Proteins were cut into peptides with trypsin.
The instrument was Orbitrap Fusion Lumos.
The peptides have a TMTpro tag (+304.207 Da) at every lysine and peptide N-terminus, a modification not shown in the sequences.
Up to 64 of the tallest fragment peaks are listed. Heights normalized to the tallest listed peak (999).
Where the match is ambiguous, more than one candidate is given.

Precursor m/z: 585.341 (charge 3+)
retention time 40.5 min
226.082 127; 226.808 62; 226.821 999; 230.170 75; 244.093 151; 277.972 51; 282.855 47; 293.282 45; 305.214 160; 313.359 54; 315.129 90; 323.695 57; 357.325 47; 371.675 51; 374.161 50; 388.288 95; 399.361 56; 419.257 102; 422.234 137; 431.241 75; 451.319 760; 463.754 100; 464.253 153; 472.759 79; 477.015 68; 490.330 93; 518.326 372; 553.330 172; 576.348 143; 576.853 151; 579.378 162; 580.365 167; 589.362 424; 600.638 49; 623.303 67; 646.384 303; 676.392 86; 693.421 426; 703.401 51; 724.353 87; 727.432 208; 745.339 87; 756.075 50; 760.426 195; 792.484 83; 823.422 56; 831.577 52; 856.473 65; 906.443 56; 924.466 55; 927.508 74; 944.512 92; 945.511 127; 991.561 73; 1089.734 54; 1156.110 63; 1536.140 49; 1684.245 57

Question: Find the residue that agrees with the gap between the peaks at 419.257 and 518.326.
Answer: Gap: 99.069 | Match: valine (V) | Residue mass: 99.068

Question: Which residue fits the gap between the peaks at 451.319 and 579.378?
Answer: The spacing of 128.059 matches glutamine (Q), whose residue mass is 128.059.

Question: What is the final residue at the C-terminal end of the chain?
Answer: Lysine, symbol K.

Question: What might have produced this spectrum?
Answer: GGVAGNTTVNQK
P(correct): 0.99

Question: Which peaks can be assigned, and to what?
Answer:
  305.214 cleaved tag
  419.257 b2
  451.319 y1
  490.330 a3
  518.326 b3
  579.378 y2
  589.362 b4
  646.384 b5
  676.392 y3-NH3
  693.421 y3
  760.426 b6
  792.484 y4
  944.512 b8-H2O

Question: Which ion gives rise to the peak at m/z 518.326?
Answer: You are looking at b3 at m/z 518.326, which corresponds to the first 3 residues (GGV), charge 1+.